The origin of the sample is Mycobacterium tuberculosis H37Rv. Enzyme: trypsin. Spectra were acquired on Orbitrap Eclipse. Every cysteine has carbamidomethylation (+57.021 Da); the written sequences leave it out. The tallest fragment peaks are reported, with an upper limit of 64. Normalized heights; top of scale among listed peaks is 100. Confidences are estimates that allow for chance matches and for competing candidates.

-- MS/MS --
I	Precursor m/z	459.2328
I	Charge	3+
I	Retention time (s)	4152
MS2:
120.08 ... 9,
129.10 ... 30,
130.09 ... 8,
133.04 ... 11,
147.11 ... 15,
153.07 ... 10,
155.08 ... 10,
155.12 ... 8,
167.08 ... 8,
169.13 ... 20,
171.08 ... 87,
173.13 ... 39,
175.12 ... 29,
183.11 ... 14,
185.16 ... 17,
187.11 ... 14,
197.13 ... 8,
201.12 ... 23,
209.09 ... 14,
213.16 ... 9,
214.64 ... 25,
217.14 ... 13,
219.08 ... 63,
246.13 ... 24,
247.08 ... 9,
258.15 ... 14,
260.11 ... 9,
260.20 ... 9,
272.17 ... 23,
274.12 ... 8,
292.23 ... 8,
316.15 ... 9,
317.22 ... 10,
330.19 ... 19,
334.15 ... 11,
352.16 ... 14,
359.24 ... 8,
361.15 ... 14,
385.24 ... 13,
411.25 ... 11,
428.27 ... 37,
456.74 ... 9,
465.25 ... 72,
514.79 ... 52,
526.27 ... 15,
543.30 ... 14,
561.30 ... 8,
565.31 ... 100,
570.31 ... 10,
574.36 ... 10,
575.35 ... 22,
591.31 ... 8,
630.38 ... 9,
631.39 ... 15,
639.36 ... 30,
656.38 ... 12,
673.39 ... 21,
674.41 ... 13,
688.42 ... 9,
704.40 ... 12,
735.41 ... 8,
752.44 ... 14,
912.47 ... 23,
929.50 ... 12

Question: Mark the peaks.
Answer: y9++ = 565.31 | y7++ = 465.25 | a2 = 219.08 | y8++ = 514.79 | int(TV-CO) = 173.13 | y3 = 428.27 | y5-NH3 = 639.36 | y1 = 175.12 | y3++ = 214.64 | int(CI-CO) = 246.13 | y7-NH3 = 912.47 | y2 = 272.17 | int(TV) = 201.12 | y4-NH3 = 526.27 | y6-NH3 = 752.44 | y4 = 543.30 | int(TV-H2O) = 183.11 | int(TVC) = 361.15 | y6++ = 385.24 | y7 = 929.50 | y5 = 656.38 | immonium C(cam) = 133.04 | y3-NH3 = 411.25 | int(VC) = 260.11 | b2 = 247.08 | y7-NH3++ = 456.74 | int(CI) = 274.12

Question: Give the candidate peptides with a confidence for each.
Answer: DMTVCILDRPR
Conf.: firm, 99%

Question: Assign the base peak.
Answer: m/z 565.31 is due to y9++, that is, the last 9 residues (TVCILDRPR), charge 2+.

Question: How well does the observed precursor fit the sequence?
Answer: Theoretical m/z 459.2322; mass error +1.3 ppm.

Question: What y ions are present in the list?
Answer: y1, y2, y3, y4, y5, y6, y7, y8 and y9.

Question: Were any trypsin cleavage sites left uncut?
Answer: It has none.